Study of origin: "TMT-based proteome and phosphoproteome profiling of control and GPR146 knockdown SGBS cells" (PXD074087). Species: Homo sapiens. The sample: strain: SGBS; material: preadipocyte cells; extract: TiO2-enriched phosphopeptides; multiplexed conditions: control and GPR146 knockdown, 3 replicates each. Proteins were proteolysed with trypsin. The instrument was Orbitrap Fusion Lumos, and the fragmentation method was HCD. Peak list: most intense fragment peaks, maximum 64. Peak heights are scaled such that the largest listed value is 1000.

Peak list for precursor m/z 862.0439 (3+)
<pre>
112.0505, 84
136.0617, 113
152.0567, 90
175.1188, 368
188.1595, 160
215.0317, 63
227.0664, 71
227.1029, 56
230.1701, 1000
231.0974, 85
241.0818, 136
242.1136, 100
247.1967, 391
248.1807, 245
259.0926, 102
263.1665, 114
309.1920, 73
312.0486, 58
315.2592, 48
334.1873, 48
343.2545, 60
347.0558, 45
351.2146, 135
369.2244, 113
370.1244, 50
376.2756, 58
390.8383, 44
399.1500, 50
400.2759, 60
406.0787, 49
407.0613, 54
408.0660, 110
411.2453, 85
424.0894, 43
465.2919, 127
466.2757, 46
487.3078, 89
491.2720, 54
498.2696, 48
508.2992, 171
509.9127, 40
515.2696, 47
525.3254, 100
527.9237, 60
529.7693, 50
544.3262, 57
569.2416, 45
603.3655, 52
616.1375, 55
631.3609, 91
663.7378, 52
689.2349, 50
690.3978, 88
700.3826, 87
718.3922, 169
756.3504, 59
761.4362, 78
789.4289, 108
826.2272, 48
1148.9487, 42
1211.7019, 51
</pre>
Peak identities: 175.1188 y1; 230.1701 intact tag; 263.1665 y4 2+; 315.2592 a1; 343.2545 b1; 351.2146 int. PPR; 400.2759 b2; 411.2453 y3-NH3; 487.3078 b3; 508.2992 y4-NH3; 525.3254 y4; 544.3262 b4; 603.3655 a5; 631.3609 b5; 690.3978 a6; 700.3826 b6-H2O; 718.3922 b6; 761.4362 a7; 789.4289 b7
Peptide matches:
1) (+229.16)-LGSGSSAAS(+79.97)EEEEEEEEPPRR	fairly high, 90%
Calculated mass: 2583.1177 Da
Mass error: -3.0 ppm
Explained intensity: 47%
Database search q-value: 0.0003
Protein match: Kinesin-like protein KIF7 (KIF7, Q2M1P5)
Location: 615-635
Organism: Homo sapiens
Neutral mass: 2583.110 Da